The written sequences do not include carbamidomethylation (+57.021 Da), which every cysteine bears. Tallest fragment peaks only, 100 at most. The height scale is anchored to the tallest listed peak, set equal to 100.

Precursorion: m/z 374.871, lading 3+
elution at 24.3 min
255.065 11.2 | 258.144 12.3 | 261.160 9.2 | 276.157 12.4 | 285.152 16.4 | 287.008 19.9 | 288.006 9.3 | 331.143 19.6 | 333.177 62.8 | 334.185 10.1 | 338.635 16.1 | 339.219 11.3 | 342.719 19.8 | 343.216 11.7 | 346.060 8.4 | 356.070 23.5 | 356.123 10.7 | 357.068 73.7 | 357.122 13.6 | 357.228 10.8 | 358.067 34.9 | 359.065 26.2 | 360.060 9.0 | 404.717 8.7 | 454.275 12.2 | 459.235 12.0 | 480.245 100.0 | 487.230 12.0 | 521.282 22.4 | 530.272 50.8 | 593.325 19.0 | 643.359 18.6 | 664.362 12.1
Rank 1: AKGAMALFGEK, near certain, 99%
Modified residues: none | Elemental formula: C50H83N13O14S | Explained intensity: 46% | Protein: Alanine--tRNA ligase (alaS, Q8X3W8) | Residues: 638-648 | Taxon: Escherichia coli | Measured neutral mass: 1121.591 Da | Stretches of unproven order: A1-M5, E10-K11
Peak identities:
mz,ion
276.157,y2
333.177,y3
480.245,y4
593.325,y5
664.362,y6
459.235,b5
530.272,b6
643.359,b7
258.144,y2-H2O
261.160,int LF
331.143,int GAMA

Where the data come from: Sample origin: Escherichia coli. Experimental condition: extract: anti-FLAG magnetic bead pull-down. The proteins underwent trypsin digestion. Run on Orbitrap Exploris 480.